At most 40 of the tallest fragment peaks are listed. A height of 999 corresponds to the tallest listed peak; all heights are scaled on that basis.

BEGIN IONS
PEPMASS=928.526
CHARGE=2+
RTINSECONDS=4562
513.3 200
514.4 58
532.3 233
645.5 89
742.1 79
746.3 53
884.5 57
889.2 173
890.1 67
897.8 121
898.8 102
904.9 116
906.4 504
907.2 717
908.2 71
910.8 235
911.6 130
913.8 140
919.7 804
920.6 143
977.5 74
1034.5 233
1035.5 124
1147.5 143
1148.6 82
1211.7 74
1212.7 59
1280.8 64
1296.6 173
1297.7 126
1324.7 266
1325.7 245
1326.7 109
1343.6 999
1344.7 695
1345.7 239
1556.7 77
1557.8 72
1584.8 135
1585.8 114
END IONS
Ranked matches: {"ATLARPVLGGSSTLPYPR": "very high"}
Mods: none
Explained intensity: 54%
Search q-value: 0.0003
Annotation: y13 (1343.6), precursor-18^2 (919.7), y13+i (1344.7), b14 (1324.7), y4 (532.3), y10 (1034.5), b5 (513.3), y11 (1147.5), b16 (1584.8), y10+i (1035.5), b16+i (1585.8), y5 (645.5), y11+i (1148.6), y9 (977.5), b13 (1211.7), b13+i (1212.7), b5+i (514.4), y6 (746.3)

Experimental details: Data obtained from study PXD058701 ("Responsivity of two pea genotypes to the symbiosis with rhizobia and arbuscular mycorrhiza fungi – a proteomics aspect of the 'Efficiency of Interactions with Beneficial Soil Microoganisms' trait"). The sample material stems from Lathyrus oleraceus. Experimental condition: strain: k-3358 (low responsive); material: root; treatment: non-inoculated control; time: 4 weeks growth; medium: non-sterile soil. The digesting enzyme was trypsin. Acquired on LTQ Orbitrap with CID. Low-resolution MS/MS; allow 0.5 m/z on fragment masses.